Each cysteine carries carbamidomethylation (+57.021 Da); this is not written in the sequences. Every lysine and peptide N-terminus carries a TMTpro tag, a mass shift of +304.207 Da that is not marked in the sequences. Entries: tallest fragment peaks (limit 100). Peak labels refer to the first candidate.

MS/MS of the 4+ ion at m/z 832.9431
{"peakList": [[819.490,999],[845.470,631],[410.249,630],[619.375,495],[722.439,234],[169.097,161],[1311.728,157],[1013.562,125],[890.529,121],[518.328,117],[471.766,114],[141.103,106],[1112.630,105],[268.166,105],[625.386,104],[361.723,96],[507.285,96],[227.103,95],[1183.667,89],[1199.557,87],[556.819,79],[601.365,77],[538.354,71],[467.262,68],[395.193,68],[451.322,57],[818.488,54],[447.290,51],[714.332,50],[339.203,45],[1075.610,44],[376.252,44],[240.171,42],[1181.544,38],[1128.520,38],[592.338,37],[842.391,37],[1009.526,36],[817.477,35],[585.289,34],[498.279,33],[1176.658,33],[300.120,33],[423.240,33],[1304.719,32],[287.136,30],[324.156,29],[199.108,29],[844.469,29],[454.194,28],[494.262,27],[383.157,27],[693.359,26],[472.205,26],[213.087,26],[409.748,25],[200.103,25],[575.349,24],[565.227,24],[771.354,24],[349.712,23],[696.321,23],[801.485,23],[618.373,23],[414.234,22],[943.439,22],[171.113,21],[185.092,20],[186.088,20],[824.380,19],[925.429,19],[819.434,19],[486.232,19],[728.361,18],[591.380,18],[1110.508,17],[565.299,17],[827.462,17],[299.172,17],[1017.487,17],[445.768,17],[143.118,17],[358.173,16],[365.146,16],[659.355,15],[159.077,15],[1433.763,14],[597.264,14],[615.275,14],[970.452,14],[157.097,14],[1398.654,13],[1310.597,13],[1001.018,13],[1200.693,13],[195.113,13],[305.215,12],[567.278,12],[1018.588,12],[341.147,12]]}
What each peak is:
y1 +K 451.322
y2 +S 538.354
y3 +S 625.386
y4 +P 722.439
y4 2+ 361.723
y5 +P 819.490
y5 2+ 410.249
y6 +A 890.529
y6 2+ 445.768
y7 +Q 1018.588
y8 +G 1075.610
y9 +T 1176.658
y11 +GA 1304.719
y12 +E 1433.763
y18 2+ 1009.526
b1 +A 376.252
b2 +A 447.290
b3 +A 518.328
b4 +T 619.375
b6 +PE 845.470
b8 +PA 1013.562
b9 +V 1112.630
b10 +A 1183.667
b11 +Q 1311.728
y5-H2O 801.485
y18-NH3 2+ 1001.018
b4-H2O 601.365
b6-H2O 827.462
a4 591.380
a6 817.477
internal-PA-CO 141.103
internal-AV-CO 143.118
internal-PS-CO 157.097
internal-TG 159.077
internal-PA 169.097
internal-AV 171.113
internal-PS 185.092
internal-GQ 186.088
internal-PP 195.113
internal-TP 199.108
internal-AQ 200.103
internal-PD 213.087
internal-PE 227.103
internal-PAV 268.166
internal-TGQ 287.136
internal-VAQ 299.172
internal-PDS 300.120
internal-PEP 324.156
internal-PAVA 339.203
internal-QPD 341.147
internal-ATGQ 358.173
internal-PEPA 395.193
internal-PAVAQ 467.262
internal-PDSTA 472.205
internal-PEPAV 494.262
internal-PEPAVA 565.299
internal-PDSTAL 585.289
intact tag 305.215
ID: AAATPEPAVAQPDSTALEGATGQAPPSSK
How sure: 99%
Next best: none
Mass error: -0.3 ppm
Bonds covered: 20 of 28
Protein match: CaM kinase-like vesicle-associated protein (Camkv, Q3UHL1)
Location: 467-495
Observed mass: 3327.743 Da

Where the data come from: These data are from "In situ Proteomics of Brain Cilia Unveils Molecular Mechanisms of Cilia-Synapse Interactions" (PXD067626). Sample: Mus musculus. Proximity biotinylation with an Arl13b-TurboID knock-in mouse was used to map the proteome of primary cilia in brain and compare it with kidney cilia. Streptavidin-enriched biotinylated proteins from TurboID and control tissues were quantified by multiplexed TMTpro proteomics after high-pH fractionation. Streptavidin bead enrichment of biotinylated proteins, on-bead trypsin digestion, TMTpro labelling, pooling, high-pH reversed-phase fractionation (6 or 12 fractions); nanoLC on Accucore C18 with FAIMS on Orbitrap Exploris 480 or Ascend, HCD MS2. Recorded for this sample: extract: streptavidin-enriched biotinylated proteins; fraction: fraction 4. Proteolysis was carried out with trypsin. Fragmentation method: HCD.